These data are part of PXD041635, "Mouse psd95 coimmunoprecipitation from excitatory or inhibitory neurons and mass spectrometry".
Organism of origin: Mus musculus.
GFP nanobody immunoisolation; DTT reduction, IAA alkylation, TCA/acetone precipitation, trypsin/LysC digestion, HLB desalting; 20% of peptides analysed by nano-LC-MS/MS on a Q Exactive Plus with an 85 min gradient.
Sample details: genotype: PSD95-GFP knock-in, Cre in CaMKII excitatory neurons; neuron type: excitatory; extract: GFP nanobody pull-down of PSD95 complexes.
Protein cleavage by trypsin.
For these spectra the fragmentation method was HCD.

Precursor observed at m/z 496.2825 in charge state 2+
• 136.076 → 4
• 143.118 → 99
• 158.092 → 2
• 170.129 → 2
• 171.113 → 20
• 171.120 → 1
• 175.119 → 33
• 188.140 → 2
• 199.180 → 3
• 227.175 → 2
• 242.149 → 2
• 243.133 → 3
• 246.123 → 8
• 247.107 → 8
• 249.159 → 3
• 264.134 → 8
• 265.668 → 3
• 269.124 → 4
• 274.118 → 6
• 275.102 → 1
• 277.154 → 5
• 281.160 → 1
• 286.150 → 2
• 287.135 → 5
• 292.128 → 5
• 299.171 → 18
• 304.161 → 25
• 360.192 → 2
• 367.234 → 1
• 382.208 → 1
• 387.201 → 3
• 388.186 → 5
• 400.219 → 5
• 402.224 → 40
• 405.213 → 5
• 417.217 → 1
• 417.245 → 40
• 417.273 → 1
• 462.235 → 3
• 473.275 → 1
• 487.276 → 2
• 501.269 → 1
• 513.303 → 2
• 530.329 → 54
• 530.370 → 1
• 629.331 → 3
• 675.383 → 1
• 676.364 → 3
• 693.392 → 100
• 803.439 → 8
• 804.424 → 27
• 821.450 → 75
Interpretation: GIQYLIER - 99%
Mods: none
Chemical formula: C45H74N12O13
Precursor mass error: +0.6 ppm
Bond coverage: 6 of 7
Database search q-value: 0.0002
Order taken from the database: G1-I2
What each peak is: 175.119 y1, 304.161 y2, 417.245 y3, 530.329 y4, 265.668 y4^2, 693.392 y5, 821.450 y6, 171.113 b2, 299.171 b3, 462.235 b4, 158.092 y1-17, 286.150 y2-18, 287.135 y2-17, 400.219 y3-17, 513.303 y4-17, 675.383 y5-18, 676.364 y5-17, 803.439 y6-18, 804.424 y6-17, 402.224 y6-18^2, 281.160 b3-18, 143.118 a2, 487.276 precursor-18^2, 199.180 internal LI-28, 227.175 internal LI, 242.149 internal IQ, 243.133 internal IE, 249.159 internal YL-28, 264.134 internal QY-28, 277.154 internal YL, 292.128 internal QY, 405.213 internal IQY, 136.076 imm. Y